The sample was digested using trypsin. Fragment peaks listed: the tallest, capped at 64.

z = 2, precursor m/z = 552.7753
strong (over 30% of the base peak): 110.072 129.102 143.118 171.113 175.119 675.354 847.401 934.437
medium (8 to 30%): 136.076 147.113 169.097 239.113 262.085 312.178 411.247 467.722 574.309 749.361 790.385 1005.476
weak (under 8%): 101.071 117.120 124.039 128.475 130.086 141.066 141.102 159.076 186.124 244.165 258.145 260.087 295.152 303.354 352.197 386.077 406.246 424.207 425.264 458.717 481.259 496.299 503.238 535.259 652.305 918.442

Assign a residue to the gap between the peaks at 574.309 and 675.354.
They sit 101.045 apart, and that matches threonine (T) (residue mass 101.048).

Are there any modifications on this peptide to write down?
No.

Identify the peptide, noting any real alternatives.
1) VASGDTYVHR | confident, 99%

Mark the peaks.
110.072: immonium H | 136.076: immonium Y | 141.066: internal AS-H2O | 143.118: a2 | 159.076: internal AS | 171.113: b2 | 175.119: y1 | 258.145: b3 | 260.087: internal SGD | 295.152: y2-NH3 | 312.178: y2 | 411.247: y3 | 424.207: y7++ | 458.717: y8-H2O++ | 467.722: y8++ | 503.238: y9++ | 574.309: y4 | 675.354: y5 | 790.385: y6 | 847.401: y7 | 934.437: y8 | 1005.476: y9

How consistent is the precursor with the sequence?
The computed m/z is 552.7753; the error is therefore +0.1 ppm.

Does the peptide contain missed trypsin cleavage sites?
There are none.

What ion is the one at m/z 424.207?
m/z 424.207 is y7++: the last 7 residues (GDTYVHR), charge 2+.